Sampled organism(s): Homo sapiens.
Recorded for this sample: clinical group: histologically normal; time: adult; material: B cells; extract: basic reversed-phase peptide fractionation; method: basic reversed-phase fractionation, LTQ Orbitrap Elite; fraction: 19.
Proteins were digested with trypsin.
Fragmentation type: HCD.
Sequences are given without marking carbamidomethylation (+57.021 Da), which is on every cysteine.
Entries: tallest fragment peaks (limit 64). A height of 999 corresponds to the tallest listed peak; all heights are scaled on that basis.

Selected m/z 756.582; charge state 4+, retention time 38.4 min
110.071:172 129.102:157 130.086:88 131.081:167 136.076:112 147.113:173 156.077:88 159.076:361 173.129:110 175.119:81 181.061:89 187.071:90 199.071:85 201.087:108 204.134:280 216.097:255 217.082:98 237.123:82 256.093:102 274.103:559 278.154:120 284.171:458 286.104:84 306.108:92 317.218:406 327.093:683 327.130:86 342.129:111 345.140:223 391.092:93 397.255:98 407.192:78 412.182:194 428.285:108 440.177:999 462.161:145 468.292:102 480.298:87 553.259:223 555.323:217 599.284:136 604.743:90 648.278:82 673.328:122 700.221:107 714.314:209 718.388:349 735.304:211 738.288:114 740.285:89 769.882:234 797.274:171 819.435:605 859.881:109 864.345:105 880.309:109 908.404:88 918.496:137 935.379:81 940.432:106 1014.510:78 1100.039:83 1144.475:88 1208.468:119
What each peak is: immonium H (110.071); y1-H2O (129.102); y1-NH3 (130.086); a2 (131.081); immonium Y (136.076); y1 (147.113); b2 (159.076); b3-H2O (256.093); b3 (274.103); y2 (284.171); b4-H2O (327.130); b4 (345.140); internal-DCD (391.092); y3 (397.255); internal-PPPD (407.192); y4 (468.292); y5 (555.323); b11++ (604.743); internal-PPDCDD (700.221); y6 (718.388); y7 (819.435); y15++ (859.881); y8 (918.496)
Call: TGDAESSEM[Oxidation]QRPPPDCDDTVTYSALHK - very high
Molecular formula: C123H191N35O50S2
Theoretical neutral mass: 3022.2920 Da
Explained intensity: 40%
Neutral mass: 3022.299 Da
Residues the ladder does not order: T1-G2, E5-R11, P13-T19